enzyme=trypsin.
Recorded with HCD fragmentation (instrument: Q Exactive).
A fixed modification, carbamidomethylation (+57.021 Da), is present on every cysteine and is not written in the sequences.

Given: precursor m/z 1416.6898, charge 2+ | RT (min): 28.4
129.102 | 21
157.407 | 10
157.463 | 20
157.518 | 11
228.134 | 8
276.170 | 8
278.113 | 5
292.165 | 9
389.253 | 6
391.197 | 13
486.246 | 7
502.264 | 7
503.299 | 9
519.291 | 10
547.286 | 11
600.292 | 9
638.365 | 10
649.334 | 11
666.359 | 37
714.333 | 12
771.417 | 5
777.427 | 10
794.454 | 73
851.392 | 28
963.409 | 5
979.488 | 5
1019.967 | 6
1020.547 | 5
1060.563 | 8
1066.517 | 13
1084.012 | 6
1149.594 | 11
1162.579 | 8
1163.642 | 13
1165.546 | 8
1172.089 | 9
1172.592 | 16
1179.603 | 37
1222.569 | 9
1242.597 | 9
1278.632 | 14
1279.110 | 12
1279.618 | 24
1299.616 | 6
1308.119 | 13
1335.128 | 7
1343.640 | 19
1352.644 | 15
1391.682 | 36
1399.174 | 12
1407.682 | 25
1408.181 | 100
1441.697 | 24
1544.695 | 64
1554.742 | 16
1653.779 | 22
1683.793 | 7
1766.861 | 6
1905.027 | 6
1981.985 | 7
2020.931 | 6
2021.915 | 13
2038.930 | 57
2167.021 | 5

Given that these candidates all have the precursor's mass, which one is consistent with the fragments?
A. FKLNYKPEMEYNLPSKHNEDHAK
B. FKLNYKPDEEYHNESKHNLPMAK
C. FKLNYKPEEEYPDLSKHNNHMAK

FKLNYKPEEEYPDLSKHNNHMAK, listed as C.

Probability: 0.95
Peak labels: 129.102 -> y1-H2O, 228.134 -> int LN, 276.170 -> b2, 278.113 -> int NY, 292.165 -> int YK, 389.253 -> b3, 391.197 -> int LNY, 486.246 -> y4, 503.299 -> b4, 519.291 -> int KLNY, 600.292 -> y5, 638.365 -> a5, 649.334 -> b5-NH3, 666.359 -> b5, 714.333 -> y6, 777.427 -> b6-NH3, 794.454 -> b6, 851.392 -> y7, 979.488 -> y8, 1019.967 -> y17^2+, 1020.547 -> b8, 1066.517 -> y9, 1084.012 -> y18^2+, 1149.594 -> b9, 1162.579 -> y10-NH3, 1165.546 -> y19^2+, 1179.603 -> y10, 1222.569 -> y20^2+, 1242.597 -> b20^2+, 1278.632 -> b10, 1279.110 -> y21^2+, 1279.618 -> y21^2+ M+1, 1299.616 -> b21-NH3^2+, 1308.119 -> b21^2+, 1335.128 -> b22-NH3^2+, 1343.640 -> b22^2+, 1391.682 -> y12, 1407.682 -> prec-H2O^2+, 1408.181 -> prec-NH3^2+, 1441.697 -> b11, 1554.742 -> y13, 1653.779 -> b13, 1683.793 -> y14, 1766.861 -> b14, 1981.985 -> b16, 2020.931 -> y17-H2O, 2021.915 -> y17-NH3, 2038.930 -> y17, 2167.021 -> y18